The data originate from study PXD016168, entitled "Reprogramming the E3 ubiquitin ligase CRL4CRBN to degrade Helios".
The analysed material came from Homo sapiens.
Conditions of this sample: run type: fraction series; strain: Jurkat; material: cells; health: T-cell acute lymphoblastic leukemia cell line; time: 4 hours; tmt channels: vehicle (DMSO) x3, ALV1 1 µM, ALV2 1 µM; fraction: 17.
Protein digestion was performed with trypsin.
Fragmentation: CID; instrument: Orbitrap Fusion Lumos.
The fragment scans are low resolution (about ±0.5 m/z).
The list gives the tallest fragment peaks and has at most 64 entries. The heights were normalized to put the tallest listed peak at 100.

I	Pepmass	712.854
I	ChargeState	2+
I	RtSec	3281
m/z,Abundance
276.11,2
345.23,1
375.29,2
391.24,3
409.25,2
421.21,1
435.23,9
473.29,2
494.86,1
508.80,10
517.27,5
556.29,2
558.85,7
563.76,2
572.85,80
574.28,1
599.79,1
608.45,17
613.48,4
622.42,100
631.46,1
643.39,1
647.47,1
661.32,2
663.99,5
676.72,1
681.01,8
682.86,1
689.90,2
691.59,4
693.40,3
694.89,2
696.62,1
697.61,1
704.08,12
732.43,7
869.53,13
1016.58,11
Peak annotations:
- 391.24: y3-H2O
- 409.25: y3
- 435.23: b7 2+
- 473.29: b3
- 508.80: b8 2+
- 572.85: b9 2+
- 622.42: b10 2+
- 643.39: b5-H2O
- 661.32: b5
- 693.40: y5
- 704.08: precursor-H2O 2+
- 732.43: b6
- 869.53: b7
- 1016.58: b8
What it could be:
1. (tmt)-DGATSAHFQVY [0.99]
Chemical formula: C61[13C]4H94N15[15N]O20
Calculated mass: 1423.6935 Da
Matched intensity: 77%
Bond coverage: 7 of 10
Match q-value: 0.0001
Order taken from the database: D1-A3, T4-S5